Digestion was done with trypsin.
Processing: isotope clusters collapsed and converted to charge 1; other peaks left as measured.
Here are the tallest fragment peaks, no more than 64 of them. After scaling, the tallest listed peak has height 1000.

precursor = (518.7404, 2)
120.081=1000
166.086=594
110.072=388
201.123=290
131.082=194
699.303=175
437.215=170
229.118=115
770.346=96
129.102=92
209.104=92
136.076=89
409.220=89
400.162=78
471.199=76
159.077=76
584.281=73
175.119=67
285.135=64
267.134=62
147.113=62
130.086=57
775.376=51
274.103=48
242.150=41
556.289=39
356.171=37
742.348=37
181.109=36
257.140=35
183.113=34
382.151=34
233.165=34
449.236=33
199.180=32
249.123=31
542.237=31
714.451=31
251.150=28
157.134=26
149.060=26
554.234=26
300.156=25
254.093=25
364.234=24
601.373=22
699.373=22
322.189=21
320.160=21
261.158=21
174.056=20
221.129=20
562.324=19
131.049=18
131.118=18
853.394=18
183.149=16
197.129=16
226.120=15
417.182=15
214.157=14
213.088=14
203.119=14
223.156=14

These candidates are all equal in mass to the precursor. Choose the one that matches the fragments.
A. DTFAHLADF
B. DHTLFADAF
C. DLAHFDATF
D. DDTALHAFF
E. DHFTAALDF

Best fit: C
Totals of matched b and y ions: 1 for A, 1 for B, 8 for C, 1 for D and 2 for E.

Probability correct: 0.99
Fragment ions:
| m/z | ion |
|---|---|
| 166.09 | y1 +F |
| 267.13 | y2 +T |
| 229.12 | b2 +DL |
| 300.16 | b3 +A |
| 437.22 | b4 +H |
| 584.28 | b5 +F |
| 699.30 | b6 +D |
| 770.35 | b7 +A |
| 249.12 | y2-H2O |
| 320.16 | y3-H2O |
| 201.12 | a2 |
| 409.22 | a4 |
| 556.29 | a5 |
| 742.35 | a7 |
| 181.11 | int(AH-CO) |
| 209.10 | int(AH) |
| 257.14 | int(HF-CO) |
| 285.14 | int(HF) |
| 322.19 | int(LAH) |
| 356.17 | int(AHF) |
| 400.16 | int(HFD) |
| 471.20 | int(AHFD) |
| 110.07 | H immonium |
| 120.08 | F immonium |